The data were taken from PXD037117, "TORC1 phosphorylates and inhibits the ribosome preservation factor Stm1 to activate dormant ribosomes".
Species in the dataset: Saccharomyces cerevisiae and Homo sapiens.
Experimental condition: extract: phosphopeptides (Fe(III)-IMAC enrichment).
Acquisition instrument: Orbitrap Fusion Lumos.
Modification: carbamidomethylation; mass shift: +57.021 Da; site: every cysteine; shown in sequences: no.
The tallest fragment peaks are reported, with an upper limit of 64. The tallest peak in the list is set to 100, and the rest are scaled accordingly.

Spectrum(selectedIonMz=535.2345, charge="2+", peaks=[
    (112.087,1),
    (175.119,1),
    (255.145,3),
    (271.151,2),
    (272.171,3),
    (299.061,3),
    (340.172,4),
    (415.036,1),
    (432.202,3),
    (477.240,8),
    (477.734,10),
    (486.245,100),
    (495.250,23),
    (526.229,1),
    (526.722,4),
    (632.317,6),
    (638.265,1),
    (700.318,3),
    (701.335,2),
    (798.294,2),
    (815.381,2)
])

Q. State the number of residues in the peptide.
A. Its length is 8 residues.

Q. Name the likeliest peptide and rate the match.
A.
* RNS(ph)SICPR (confidence 98%)

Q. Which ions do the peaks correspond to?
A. 486.245 [p-H3PO4²⁺], 632.317 [y5], 340.172 [b3-H3PO4], 526.722 [p-NH3²⁺], 255.145 [y2-NH3], 272.171 [y2], 432.202 [y3], 700.318 [b6-H3PO4], 815.381 [y7-H3PO4], 701.335 [y6-H3PO4], 798.294 [b6], 271.151 [b2], 526.229 [p-H2O²⁺], 112.087 [imm. R-NH3], 175.119 [y1], 638.265 [b5]

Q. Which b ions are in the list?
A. b2, b5 and b6.

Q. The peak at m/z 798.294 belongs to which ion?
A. Peak m/z 798.294 -> b6: the first 6 residues (RNSSIC), charge 1+.

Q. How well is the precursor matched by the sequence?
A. Since the calculated m/z is 535.2341, the error works out to +0.8 ppm.